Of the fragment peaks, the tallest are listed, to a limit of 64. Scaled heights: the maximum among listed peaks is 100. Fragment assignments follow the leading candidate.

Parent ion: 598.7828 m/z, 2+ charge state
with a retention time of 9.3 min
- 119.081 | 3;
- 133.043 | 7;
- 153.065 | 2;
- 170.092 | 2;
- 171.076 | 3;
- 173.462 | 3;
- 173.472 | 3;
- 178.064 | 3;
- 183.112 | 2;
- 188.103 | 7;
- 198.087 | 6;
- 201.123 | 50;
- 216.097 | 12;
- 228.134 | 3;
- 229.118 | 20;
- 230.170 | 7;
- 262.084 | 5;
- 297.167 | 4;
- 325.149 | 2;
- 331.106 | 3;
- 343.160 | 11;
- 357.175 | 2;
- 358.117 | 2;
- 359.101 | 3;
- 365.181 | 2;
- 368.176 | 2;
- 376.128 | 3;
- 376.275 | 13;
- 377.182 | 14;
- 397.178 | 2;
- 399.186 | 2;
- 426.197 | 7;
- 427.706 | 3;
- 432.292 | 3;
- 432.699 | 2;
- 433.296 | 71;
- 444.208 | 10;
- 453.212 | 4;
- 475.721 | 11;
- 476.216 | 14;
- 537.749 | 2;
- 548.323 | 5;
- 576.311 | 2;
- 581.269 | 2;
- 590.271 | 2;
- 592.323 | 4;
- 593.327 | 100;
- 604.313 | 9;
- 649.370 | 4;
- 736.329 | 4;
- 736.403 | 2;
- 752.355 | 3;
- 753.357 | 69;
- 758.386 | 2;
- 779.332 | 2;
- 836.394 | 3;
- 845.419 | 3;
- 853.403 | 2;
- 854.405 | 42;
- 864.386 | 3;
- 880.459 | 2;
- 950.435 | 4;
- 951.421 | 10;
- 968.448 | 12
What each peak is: y1 +K[TMT6plex] (376.275); y2 +G (433.296); y3 +C[Carbamidomethyl] (593.327); y4 +C[Carbamidomethyl] (753.357); y4^2 (377.182); y5 +T (854.405); y5^2 (427.706); y6 +N (968.448); b2 +DL (229.118); b3 +N (343.160); b4 +T (444.208); y4-NH3 (736.329); y5-H2O (836.394); y6-H2O (950.435); y6-NH3 (951.421); y6-H2O^2 (475.721); y6-NH3^2 (476.216); b3-H2O (325.149); b4-H2O (426.197); a2 (201.123); p-NH3^2 (590.271); internal NT-CO (188.103); internal NT-H2O (198.087); internal NT (216.097); internal LN (228.134); internal TC[Carbamidomethyl] (262.084); internal NTC[Carbamidomethyl]-H2O (358.117); internal NTC[Carbamidomethyl] (376.128); Imm-C(cam) (133.043); tag ion (230.170)
Best match: DLNTC[Carbamidomethyl]C[Carbamidomethyl]GK[TMT6plex]
Match probability: 0.99
Other contenders: none in contention
Mods: carbamidomethylation on C5, carbamidomethylation on C6 and a TMT 6/10/11-plex tag on K8
Chemical formula: C44[13C]4H82N13[15N]O17S2
Calculated monoisotopic mass: 1195.5528 Da
Mass error: -1.5 ppm
Intensity explained: 85%
Cleavages seen: 6 of 7
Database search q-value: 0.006
Taxon: Chaetomium thermophilum
Measured neutral mass: 1195.551 Da

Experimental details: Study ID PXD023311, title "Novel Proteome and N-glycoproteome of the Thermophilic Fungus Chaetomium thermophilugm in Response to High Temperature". Species of origin: Thermochaetoides thermophila. Conditions of this sample: strain: CGMCC 3.17990; material: mycelium; medium: CCM medium; time: 3 days growth; temperature: 30, 50 and 55 °C mixed in one TMT set; fraction: 4. Proteins were digested with trypsin. Tandem mass spectra were obtained on Q Exactive Plus by means of HCD fragmentation.